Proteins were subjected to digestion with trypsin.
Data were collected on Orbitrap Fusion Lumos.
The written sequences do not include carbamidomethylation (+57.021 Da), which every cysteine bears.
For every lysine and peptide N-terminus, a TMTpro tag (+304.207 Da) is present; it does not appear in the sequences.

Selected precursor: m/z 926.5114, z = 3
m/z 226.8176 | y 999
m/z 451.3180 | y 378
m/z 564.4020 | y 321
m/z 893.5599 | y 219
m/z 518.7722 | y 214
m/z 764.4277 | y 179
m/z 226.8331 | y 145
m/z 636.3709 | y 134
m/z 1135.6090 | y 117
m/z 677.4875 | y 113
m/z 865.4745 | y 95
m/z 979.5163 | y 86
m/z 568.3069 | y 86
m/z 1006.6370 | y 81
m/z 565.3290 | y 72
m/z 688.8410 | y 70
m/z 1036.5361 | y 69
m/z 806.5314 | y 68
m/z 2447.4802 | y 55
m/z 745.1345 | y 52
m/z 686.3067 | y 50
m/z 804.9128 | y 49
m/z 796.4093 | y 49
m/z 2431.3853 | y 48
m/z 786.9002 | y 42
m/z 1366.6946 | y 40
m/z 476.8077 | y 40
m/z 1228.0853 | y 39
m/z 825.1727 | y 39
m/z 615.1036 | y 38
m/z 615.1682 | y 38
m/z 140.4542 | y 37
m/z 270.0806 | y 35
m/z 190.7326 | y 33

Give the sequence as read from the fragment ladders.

The 3+ precursor at m/z 926.5114 corresponds to a neutral mass of 2776.512 Da.

y series, C-terminal end first, starting from the mass of water plus a proton (19.018):
y1 451.3180: +432.3002 = K(+304.21)
y2 564.4020: +113.0840 = L/I
y3 677.4875: +113.0855 = L/I
y4 806.5314: +129.0439 = E
y5 893.5599: +87.0285 = S
y6 1006.6370: +113.0771 = L/I
Delta mass, final y ion to intact peptide (MH+): 1770.88 = a gap (residues unknown)

The b ladder begins at 1.007 (a proton) and is read from the N-terminus:
b2 565.3290: +564.3217 = a gap (could be L/I + M(+15.99), or P + Y, after taking off the terminal +304.21, in either order)
b3 636.3709: +71.0419 = A
b4 764.4277: +128.0568 = Q
b5 865.4745: +101.0468 = T
b6 979.5163: +114.0418 = N
b7 1036.5361: +57.0198 = G
b8 1135.6090: +99.0729 = V

From b 1135.6090, y 1006.6370 and the neutral mass: 636.28 = a gap (residues unknown)

Together the steps give [gap 564.3217]AQTNGV[gap 636.28]LSELLK, with each open stretch written as its mass. Read L as L or I.

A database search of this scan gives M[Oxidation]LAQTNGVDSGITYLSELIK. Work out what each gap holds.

564.3217 = [TMTpro]-M[Oxidation]L (calculated 564.327)
636.28 = DSGITY (calculated 636.276)
The peptide's calculated mass is 2776.518 Da.

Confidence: 99%
Annotation:
y1 +K: 451.3180
y2 +I: 564.4020
y3 +L: 677.4875
y4 +E: 806.5314
y5 +S: 893.5599
y6 +L: 1006.6370
b2 +M[Oxidation]L: 565.3290
b3 +A: 636.3709
b4 +Q: 764.4277
b5 +T: 865.4745
b6 +N: 979.5163
b7 +G: 1036.5361
b8 +V: 1135.6090